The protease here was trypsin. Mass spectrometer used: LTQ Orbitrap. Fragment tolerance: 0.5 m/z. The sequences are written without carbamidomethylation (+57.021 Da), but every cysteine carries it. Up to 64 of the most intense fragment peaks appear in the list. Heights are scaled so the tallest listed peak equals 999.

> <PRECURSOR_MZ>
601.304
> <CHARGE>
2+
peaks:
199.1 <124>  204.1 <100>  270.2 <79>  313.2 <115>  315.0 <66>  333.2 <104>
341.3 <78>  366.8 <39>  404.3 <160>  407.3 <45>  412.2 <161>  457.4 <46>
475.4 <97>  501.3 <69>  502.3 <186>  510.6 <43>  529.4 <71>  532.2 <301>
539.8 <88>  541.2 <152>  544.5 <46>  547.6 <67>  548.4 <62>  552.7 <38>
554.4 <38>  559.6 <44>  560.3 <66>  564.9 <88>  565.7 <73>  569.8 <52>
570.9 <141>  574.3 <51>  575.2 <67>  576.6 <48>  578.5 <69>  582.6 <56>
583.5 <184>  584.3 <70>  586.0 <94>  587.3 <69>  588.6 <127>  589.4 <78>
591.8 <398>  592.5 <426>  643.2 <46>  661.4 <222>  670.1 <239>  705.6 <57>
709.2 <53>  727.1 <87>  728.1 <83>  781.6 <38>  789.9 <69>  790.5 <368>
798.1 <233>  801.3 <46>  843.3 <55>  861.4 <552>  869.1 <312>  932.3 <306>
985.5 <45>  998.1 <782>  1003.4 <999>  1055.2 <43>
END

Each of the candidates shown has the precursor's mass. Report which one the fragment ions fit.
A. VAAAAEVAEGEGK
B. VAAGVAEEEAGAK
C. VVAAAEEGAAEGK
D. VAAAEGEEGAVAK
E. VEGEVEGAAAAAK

The peptide is VVAAAEEGAAEGK (C). Matched b and y ions stand at 6 for A, 4 for B, 22 for C, 3 for D and 4 for E.

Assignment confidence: secure, 99%
Ion assignments: 204.1 = y2, 333.2 = y3, 404.3 = y4, 475.4 = y5, 532.2 = y6, 661.4 = y7, 790.5 = y8, 861.4 = y9, 932.3 = y10, 1003.4 = y11, 502.3 = y11^2, 199.1 = b2, 270.2 = b3, 341.3 = b4, 412.2 = b5, 541.2 = b6, 670.1 = b7, 798.1 = b9, 315.0 = y3-18, 643.2 = y7-18, 843.3 = y9-18, 985.5 = y11-18, 709.2 = b8-18, 313.2 = a4, 592.5 = p-18^2